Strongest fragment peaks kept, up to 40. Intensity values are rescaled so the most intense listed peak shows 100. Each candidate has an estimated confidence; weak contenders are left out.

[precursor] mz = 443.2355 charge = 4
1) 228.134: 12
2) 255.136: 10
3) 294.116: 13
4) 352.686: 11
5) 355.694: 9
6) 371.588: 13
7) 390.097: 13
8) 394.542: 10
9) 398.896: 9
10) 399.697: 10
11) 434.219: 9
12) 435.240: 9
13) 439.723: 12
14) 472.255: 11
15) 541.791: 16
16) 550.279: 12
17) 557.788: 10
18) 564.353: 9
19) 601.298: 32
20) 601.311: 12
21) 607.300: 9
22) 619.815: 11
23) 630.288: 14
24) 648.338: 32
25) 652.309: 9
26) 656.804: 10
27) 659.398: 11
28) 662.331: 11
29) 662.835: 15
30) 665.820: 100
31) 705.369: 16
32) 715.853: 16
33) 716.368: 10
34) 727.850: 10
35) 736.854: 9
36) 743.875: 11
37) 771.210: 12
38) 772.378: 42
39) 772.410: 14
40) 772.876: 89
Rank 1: IIGGVESRPHSRPYMA
Confidence: 90%
Modifications: none
Elemental formula: C77H124N24O22S
Theoretical neutral mass: 1768.9043 Da
Explained intensity: 33%
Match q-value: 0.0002
Neutral mass: 1768.913 Da
Order taken from the database: G4-V5, R8-A16
Ions assigned: y9++ 557.788, y10++ 601.298, y11++ 665.820, y13++ 743.875, y14++ 772.378, y11-H2O++ 656.804, internal IGG 228.134, internal VESR 472.255

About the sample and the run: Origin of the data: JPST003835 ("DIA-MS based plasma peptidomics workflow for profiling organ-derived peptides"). The sample was obtained from Mus musculus. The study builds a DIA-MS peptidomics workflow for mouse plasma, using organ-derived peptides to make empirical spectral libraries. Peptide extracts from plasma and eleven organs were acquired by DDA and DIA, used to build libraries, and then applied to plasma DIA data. Data were acquired on peptides that had not been treated with a protease. Mass spectrometer used: timsTOF HT.